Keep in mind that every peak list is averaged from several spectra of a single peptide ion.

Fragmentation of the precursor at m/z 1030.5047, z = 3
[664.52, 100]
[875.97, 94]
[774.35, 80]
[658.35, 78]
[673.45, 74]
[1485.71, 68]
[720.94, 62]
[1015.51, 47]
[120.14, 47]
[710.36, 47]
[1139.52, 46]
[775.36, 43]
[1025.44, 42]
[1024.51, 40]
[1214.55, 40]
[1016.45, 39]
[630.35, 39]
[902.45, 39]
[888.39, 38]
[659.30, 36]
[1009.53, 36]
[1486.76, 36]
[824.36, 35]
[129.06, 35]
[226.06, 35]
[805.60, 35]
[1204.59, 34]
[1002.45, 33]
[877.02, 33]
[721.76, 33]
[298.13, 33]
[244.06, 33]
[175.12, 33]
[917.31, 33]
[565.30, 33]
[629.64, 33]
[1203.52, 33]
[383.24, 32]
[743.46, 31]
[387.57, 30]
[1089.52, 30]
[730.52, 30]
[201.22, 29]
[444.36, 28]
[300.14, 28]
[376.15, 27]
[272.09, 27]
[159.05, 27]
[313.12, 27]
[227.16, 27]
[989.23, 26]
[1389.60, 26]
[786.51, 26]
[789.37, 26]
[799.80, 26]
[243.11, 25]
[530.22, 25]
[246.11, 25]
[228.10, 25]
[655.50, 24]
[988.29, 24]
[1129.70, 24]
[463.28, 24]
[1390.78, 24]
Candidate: KGHSYSEIINESLIESVDSLNPFM[Oxidation]HAR
Probability: 0.99
Elemental formula: C134H209N37O45S
Marked peaks: 120.14: imm F; 175.12: y1; 246.11: y2; 383.24: y3; 530.22: y4; 565.30: b10++; 673.45: b12++; 774.35: y6; 775.36: y6 isotope; 786.51: b14++; 789.37: b7; 888.39: y7; 902.45: b8; 1015.51: b9; 1024.51: parent-H2O+++; 1129.70: b10; 1203.52: y10; 1389.60: y12; 1390.78: y12 isotope

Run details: The origin of the sample is Zea mays. Fragmentation by HCD. Fragment tolerance: 0.5 m/z.